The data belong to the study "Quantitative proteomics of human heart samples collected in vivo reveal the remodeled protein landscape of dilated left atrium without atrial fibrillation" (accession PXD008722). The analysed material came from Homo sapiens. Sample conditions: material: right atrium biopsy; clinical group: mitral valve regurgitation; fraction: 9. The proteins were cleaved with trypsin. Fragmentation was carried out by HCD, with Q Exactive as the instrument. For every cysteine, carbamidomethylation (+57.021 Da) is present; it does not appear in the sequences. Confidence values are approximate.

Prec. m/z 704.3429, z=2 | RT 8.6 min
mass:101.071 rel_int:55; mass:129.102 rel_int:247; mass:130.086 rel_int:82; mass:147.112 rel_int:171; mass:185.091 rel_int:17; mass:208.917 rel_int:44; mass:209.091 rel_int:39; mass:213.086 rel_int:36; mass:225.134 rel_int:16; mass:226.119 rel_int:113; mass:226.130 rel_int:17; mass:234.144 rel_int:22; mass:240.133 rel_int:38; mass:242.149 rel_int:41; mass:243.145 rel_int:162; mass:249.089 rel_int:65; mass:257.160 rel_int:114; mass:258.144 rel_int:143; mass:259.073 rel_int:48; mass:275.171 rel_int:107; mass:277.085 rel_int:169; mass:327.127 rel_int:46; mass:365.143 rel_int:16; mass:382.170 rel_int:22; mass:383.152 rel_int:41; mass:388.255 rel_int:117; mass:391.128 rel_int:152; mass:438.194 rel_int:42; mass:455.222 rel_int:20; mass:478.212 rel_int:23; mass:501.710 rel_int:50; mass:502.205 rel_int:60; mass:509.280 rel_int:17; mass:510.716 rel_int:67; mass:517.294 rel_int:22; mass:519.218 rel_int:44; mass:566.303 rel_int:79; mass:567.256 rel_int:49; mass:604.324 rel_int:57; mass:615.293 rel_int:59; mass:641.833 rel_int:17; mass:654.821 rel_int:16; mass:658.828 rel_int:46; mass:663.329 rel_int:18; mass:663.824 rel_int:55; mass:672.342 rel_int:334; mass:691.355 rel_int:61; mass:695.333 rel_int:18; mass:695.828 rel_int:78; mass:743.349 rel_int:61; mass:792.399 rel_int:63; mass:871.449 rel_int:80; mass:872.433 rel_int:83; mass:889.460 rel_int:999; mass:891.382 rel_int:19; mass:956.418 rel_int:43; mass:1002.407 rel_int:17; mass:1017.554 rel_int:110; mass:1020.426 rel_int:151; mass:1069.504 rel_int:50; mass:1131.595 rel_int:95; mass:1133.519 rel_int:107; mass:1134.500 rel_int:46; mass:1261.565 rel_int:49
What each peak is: 147.112 y1 +K | 275.171 y2 +Q | 388.255 y3 +L | 517.294 y4 +E | 604.324 y5 +S | 691.355 y6 +S | 792.399 y7 +T | 889.460 y8 +P | 1017.554 y9 +K | 509.280 y9++ | 1131.595 y10 +N | 566.303 y10++ | 277.085 b2 +M(ox)E | 391.128 b3 +N | 519.218 b4 +K | 891.382 b8 | 1020.426 b9 +E | 510.716 b9++ | 1133.519 b10 +L | 567.256 b10++ | 1261.565 b11 +Q | 129.102 y1-H2O | 130.086 y1-NH3 | 257.160 y2-H2O | 258.144 y2-NH3 | 871.449 y8-H2O | 872.433 y8-NH3 | 213.086 b2-CH4SO | 259.073 b2-H2O | 327.127 b3-CH4SO | 455.222 b4-CH4SO | 1002.407 b9-H2O | 501.710 b9-H2O++ | 249.089 a2 | 672.342 precursor-CH4SO++ | 695.333 precursor-H2O++ | 695.828 precursor-NH3++ | 242.149 int. LQ | 243.145 int. NK | 615.293 int. PTSSEL | 101.071 immonium Q
Candidates, best first: {"M(ox)ENKPTSSELQK": "99%"}
Share of listed intensity explained: 84%; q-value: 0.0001; Species: Homo sapiens; Measured neutral mass: 1406.671 Da; Residues whose order the peaks leave open: M1-E2